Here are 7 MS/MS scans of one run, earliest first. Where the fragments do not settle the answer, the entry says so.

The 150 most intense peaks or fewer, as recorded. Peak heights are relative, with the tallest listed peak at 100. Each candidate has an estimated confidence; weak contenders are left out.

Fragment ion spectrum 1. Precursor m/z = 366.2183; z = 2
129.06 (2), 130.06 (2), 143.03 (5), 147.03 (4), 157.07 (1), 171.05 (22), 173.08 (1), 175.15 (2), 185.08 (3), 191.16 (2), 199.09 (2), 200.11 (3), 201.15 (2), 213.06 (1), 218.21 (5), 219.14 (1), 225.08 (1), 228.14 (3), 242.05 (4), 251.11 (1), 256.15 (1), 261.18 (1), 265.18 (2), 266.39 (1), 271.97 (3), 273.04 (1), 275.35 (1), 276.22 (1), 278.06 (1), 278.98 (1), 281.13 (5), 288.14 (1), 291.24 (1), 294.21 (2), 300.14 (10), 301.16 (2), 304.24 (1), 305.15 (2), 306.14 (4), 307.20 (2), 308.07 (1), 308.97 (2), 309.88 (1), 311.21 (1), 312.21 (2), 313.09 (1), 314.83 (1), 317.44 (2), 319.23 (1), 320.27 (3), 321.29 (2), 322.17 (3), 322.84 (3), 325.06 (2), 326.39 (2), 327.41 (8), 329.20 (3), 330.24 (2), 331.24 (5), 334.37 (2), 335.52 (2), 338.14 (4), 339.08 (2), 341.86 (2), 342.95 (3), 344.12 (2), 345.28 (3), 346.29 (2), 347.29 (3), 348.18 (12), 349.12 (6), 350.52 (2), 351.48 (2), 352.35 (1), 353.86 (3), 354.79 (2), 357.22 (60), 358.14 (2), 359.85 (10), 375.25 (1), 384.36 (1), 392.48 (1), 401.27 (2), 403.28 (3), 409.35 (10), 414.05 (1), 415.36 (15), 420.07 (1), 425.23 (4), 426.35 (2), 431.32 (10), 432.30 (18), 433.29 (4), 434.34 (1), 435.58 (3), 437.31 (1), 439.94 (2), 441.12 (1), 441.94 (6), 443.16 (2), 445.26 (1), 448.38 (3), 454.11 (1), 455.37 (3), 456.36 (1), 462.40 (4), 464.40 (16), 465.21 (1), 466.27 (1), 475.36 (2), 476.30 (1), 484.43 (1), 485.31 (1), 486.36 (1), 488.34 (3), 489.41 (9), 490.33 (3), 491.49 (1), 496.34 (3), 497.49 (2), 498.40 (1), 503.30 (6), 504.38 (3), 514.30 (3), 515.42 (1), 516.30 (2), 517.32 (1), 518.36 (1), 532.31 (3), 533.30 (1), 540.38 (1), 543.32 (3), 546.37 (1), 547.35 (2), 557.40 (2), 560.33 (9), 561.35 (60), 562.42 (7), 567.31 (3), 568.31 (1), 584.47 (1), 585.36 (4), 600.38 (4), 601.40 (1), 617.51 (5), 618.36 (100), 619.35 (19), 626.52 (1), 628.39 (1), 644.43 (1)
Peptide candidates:
  LGETLAK: 0.95
Peak labels:
147.03: y1
218.21: y2
331.24: y3
432.30: y4
561.35: y5
618.36: y6
171.05: b2
300.14: b3
514.30: b5
585.36: b6
200.11: y2-18
415.36: y4-17
543.32: y5-18
600.38: y6-18
496.34: b5-18
567.31: b6-18
357.22: parent-18^2+
433.29: y4 iso1
515.42: b5 iso1
562.42: y5 iso1
568.31: b6-18 iso1
601.40: y6-18 iso1
619.35: y6 iso1

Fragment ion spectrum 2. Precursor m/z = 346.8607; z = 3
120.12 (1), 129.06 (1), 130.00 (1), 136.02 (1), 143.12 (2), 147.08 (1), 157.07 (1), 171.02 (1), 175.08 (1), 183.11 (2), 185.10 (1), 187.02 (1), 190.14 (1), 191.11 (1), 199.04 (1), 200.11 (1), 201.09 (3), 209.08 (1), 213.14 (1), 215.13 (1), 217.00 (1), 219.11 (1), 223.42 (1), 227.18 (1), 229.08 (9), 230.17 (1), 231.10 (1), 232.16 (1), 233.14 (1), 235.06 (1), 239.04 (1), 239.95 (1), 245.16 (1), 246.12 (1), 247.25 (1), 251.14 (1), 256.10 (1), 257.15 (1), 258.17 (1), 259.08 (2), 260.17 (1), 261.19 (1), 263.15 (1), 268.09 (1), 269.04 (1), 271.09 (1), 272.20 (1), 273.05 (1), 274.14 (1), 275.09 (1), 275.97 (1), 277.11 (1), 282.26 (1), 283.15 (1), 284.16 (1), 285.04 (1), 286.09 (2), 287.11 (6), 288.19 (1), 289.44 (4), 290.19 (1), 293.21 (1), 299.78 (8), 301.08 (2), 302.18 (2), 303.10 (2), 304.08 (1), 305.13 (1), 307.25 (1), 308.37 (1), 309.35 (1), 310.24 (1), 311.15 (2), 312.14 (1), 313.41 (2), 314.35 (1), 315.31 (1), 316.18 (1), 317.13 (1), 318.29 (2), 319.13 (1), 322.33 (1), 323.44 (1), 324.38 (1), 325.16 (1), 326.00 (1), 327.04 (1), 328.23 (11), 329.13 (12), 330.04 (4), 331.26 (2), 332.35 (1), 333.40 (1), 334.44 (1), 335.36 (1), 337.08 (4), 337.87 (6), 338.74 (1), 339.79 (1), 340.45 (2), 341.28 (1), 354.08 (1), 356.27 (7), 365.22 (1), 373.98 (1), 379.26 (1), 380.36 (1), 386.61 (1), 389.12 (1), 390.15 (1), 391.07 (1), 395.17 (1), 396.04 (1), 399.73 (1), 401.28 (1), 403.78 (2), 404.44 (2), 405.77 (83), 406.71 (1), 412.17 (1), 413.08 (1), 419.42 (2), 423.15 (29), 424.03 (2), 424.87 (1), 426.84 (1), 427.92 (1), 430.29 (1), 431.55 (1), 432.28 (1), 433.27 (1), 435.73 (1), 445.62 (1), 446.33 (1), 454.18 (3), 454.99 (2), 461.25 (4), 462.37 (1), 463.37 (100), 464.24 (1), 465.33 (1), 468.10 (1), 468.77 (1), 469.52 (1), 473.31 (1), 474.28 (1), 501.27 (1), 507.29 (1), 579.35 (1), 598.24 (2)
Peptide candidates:
  IDVIHANTR: 0.95
Peak labels:
461.25: y4
299.78: y5^2+
356.27: y6^2+
405.77: y7^2+
463.37: y8^2+
229.08: b2
328.23: b3
259.08: y2-17
423.15: b4-18
201.09: a2
424.03: b4-18 iso1
462.37: y4 iso1

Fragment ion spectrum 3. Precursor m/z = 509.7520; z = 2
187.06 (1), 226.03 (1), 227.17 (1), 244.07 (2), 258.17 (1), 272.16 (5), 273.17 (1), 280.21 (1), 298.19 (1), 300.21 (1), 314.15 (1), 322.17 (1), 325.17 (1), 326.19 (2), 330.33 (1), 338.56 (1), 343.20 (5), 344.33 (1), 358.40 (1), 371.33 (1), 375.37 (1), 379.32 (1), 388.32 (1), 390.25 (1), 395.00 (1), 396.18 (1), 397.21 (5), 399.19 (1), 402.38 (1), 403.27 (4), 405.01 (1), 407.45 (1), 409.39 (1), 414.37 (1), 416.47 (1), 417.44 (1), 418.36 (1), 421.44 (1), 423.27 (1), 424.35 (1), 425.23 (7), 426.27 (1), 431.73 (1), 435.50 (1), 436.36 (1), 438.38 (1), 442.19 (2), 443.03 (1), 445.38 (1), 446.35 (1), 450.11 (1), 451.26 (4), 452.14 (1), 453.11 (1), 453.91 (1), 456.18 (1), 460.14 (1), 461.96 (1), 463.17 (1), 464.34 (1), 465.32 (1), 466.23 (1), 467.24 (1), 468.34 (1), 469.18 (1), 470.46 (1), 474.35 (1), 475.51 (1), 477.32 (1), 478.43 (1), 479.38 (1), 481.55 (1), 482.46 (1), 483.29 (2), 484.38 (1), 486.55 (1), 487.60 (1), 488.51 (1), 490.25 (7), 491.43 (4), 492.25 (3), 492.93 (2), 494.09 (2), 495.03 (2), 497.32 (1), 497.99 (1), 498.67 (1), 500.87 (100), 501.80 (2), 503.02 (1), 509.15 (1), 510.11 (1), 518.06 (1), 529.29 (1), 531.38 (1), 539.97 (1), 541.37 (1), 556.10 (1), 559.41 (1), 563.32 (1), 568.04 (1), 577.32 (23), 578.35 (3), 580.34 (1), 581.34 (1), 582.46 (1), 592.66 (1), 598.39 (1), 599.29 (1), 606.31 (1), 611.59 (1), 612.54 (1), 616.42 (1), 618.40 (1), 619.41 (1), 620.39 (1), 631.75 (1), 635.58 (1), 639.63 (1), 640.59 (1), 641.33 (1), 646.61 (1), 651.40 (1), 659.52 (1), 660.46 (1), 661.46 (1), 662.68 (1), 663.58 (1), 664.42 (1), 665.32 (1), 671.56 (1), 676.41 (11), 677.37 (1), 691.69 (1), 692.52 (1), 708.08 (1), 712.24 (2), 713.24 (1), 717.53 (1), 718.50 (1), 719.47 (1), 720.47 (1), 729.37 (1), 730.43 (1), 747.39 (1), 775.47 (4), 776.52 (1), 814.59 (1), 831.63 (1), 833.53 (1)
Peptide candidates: not identified

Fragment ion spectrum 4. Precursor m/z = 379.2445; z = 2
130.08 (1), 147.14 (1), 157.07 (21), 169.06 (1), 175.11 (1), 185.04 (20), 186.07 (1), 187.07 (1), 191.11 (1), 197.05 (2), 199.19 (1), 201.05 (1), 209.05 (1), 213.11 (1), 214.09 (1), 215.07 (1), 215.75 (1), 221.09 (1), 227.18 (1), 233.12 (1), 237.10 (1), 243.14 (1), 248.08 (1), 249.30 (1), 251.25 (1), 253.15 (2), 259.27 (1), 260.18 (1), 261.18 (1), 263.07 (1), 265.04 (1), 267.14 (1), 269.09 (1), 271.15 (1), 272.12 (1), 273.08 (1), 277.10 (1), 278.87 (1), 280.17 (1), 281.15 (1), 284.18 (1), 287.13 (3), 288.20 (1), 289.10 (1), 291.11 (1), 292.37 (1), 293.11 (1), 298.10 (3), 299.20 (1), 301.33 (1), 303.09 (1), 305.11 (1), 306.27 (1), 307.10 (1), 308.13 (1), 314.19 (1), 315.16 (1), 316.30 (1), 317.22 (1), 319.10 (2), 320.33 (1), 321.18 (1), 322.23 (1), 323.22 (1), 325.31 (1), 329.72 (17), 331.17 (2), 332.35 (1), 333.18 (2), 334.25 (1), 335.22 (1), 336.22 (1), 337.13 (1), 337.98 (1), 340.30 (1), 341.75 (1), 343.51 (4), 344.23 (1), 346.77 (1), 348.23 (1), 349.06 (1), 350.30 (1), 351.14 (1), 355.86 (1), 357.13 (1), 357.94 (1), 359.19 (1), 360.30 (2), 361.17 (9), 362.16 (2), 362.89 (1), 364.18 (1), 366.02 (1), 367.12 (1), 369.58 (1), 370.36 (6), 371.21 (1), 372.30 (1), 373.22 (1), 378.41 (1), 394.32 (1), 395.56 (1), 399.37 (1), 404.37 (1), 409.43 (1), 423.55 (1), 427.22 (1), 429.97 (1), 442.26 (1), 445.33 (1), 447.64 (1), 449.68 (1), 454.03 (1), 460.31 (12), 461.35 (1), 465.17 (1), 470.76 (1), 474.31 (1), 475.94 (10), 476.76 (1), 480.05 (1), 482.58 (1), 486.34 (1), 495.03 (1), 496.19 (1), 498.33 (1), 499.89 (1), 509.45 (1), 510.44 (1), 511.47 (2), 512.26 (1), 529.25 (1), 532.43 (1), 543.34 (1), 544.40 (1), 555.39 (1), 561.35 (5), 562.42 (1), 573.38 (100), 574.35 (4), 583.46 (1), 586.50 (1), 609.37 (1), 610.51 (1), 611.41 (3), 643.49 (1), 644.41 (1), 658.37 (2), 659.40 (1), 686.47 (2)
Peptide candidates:
  ALIEALK: 0.90
Peak labels:
460.31: y4
573.38: y5
287.13: y5^2+
686.47: y6
185.04: b2
298.10: b3
611.41: b6
157.07: a2
370.36: parent-18^2+
461.35: y4 iso1
574.35: y5 iso1

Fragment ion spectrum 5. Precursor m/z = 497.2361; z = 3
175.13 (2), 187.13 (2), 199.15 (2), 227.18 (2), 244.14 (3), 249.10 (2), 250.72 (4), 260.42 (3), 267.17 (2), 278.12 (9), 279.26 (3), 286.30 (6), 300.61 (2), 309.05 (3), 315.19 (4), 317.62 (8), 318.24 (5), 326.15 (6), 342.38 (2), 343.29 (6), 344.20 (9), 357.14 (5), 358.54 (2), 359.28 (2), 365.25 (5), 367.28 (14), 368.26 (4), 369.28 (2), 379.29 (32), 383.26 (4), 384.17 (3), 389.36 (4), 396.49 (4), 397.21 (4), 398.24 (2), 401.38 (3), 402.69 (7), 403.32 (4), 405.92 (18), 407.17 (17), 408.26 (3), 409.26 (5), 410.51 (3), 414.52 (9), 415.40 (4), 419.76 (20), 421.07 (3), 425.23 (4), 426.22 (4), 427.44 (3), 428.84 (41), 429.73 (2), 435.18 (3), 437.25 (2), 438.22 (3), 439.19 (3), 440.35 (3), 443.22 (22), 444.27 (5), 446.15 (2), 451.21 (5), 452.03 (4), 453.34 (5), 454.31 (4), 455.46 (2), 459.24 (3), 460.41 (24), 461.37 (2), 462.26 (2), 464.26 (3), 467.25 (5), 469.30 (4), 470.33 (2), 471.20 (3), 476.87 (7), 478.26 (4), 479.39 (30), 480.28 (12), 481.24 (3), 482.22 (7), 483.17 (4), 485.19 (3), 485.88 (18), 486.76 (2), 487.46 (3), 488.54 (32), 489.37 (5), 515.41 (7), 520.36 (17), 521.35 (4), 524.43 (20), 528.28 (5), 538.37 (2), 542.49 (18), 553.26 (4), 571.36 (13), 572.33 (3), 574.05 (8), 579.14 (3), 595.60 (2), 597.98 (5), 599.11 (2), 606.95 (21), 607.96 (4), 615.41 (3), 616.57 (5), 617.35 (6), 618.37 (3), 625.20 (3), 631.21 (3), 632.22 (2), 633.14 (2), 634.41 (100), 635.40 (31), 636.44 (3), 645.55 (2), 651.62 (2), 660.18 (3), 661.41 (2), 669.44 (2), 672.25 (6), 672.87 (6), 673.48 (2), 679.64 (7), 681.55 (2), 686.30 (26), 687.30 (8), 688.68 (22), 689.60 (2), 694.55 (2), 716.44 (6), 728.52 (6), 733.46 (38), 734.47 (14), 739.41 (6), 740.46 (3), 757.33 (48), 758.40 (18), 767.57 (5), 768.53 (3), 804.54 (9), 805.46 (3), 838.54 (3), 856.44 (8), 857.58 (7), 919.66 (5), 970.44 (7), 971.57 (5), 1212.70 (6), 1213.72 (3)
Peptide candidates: unidentified

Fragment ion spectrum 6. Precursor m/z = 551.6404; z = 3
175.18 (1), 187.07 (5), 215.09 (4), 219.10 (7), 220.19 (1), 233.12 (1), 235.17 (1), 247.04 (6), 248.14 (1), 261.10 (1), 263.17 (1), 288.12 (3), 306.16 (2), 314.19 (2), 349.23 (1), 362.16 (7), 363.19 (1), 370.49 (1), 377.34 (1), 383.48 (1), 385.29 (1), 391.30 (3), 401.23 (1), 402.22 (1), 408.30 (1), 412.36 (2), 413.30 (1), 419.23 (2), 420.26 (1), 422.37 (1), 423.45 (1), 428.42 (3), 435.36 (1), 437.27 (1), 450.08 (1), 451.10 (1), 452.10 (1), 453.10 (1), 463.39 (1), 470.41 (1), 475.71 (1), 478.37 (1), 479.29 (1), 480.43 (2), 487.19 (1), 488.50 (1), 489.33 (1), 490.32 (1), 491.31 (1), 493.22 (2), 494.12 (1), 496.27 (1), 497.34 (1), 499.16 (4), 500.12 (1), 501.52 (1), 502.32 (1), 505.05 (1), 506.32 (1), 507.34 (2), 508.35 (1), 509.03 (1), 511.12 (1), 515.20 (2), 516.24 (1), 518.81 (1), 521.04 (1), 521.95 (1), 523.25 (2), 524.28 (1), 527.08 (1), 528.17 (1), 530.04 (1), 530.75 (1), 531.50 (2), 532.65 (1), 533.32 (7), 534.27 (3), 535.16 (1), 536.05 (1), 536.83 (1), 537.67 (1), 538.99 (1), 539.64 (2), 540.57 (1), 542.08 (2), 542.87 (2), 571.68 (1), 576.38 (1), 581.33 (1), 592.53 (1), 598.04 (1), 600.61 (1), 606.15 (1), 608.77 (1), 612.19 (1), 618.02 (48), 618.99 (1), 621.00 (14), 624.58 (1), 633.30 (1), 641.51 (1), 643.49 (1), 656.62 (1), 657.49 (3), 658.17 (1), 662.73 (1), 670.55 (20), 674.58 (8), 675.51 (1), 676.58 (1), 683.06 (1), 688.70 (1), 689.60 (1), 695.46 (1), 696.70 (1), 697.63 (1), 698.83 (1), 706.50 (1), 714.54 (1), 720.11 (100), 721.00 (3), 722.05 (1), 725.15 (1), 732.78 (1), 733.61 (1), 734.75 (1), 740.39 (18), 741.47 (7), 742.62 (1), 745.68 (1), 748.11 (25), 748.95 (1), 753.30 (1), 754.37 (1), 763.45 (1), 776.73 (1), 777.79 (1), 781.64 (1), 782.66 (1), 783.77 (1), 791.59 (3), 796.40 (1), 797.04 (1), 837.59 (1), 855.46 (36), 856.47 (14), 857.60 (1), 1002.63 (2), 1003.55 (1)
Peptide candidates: no reliable match

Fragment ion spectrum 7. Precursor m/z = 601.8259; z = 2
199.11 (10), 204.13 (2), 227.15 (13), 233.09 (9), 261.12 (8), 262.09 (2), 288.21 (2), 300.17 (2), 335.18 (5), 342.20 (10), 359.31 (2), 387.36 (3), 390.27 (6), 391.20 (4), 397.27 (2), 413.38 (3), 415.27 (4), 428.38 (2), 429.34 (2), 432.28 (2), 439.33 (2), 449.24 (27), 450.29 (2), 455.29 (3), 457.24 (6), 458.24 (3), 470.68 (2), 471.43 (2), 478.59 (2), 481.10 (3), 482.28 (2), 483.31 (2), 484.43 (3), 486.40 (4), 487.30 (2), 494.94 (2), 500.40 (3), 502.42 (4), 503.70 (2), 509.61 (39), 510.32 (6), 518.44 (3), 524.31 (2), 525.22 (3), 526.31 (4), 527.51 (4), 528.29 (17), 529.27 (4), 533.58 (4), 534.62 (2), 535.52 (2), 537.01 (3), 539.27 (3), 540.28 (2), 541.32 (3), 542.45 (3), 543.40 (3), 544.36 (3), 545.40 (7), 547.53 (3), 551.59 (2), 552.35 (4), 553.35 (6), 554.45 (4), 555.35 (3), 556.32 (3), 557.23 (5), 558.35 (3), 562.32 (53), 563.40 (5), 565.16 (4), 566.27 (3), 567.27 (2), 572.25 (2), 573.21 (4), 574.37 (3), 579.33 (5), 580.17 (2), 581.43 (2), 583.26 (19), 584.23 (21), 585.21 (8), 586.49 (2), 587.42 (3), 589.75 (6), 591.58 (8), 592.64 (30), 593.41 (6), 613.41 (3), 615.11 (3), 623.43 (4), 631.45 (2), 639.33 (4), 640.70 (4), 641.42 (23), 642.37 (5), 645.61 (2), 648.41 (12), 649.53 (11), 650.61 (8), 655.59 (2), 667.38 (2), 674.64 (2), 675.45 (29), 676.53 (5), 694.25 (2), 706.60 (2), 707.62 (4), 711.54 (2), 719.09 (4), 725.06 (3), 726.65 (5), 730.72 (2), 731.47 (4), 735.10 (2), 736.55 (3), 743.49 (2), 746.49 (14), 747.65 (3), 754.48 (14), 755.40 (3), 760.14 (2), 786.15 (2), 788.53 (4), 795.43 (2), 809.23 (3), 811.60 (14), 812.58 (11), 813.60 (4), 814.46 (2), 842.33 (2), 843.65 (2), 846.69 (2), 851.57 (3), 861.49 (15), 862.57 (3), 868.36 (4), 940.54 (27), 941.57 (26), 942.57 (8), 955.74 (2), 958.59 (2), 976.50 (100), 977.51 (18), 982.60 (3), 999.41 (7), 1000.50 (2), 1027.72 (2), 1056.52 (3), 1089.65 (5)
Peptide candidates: no reliable match

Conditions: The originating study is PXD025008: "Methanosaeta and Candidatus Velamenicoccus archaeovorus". Experimental condition: run type: fraction series; organism: Methanosaeta and Candidatus Velamenicoccus archaeovorus (enrichment culture); material: cells; medium: methanogenic medium with limonene as carbon source; extract: 10 000 S pellet (10kS cells); fraction: gel slice 01. The sample was digested using trypsin. Recorded with CID fragmentation (instrument: LTQ Orbitrap Velos). Fragments were measured at unit resolution, so match them within 0.5 m/z.